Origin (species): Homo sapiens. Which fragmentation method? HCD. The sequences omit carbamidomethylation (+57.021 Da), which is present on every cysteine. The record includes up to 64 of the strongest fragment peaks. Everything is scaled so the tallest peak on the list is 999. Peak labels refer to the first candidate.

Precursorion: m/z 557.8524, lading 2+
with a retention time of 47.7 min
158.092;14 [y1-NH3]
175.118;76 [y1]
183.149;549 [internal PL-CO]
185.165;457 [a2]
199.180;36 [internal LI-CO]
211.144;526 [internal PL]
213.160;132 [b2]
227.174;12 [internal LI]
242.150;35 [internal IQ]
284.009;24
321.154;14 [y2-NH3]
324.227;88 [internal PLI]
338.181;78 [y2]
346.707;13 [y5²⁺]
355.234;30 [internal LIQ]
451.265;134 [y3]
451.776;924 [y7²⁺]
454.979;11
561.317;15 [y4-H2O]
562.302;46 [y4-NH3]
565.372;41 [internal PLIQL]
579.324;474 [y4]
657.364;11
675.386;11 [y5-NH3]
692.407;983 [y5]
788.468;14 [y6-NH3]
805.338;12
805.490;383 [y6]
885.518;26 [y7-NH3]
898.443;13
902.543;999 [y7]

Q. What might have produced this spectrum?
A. LVPLIQLYR
Probability: 0.99
Close rivals: none

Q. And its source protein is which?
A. Serine/threonine-protein kinase PAK 6 (PAK6, Q9NQU5), residues 667 to 675.